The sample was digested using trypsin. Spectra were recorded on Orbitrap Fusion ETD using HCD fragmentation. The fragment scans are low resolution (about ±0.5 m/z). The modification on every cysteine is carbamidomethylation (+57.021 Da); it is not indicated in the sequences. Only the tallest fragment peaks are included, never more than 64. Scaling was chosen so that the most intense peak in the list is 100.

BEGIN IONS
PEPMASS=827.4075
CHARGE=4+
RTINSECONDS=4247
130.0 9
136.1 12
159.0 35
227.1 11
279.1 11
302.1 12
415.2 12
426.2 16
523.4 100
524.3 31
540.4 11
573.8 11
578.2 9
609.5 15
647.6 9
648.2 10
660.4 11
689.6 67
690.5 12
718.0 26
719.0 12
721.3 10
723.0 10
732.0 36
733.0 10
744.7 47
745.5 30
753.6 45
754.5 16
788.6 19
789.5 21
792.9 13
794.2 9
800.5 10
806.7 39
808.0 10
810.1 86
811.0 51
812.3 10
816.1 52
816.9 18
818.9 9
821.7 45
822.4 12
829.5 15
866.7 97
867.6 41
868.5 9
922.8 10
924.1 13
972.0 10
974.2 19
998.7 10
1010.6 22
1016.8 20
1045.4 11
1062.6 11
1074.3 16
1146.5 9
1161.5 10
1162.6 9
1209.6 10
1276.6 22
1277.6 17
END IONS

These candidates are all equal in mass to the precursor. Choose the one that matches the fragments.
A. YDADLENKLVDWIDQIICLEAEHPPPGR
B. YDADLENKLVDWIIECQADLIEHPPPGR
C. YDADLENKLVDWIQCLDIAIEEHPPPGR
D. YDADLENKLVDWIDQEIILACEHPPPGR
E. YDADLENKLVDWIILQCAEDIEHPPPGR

E, that is, YDADLENKLVDWIILQCAEDIEHPPPGR. Matched b and y ions by option: 18 for A, 21 for B, 17 for C, 19 for D and 25 for E.

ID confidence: confident, 99%
Matched peaks: 136.1 [imm(Y)], 159.0 [imm(W)], 279.1 [b2], 426.2 [y4], 523.4 [y5], 524.3 [y5+i], 573.8 [y10(2+)], 578.2 [b5 or y15(3+)], 609.5 [y11(2+)], 660.4 [y6], 689.6 [y12(2+)], 732.0 [b12(2+)], 753.6 [y13(2+)], 788.6 [b13(2+)], 789.5 [y7], 810.1 [y14(2+)], 866.7 [y15(2+)], 1010.6 [y26(3+)], 1062.6 [b9], 1146.5 [y10], 1161.5 [b10], 1162.6 [b10+i], 1276.6 [b11], 1277.6 [b11+i]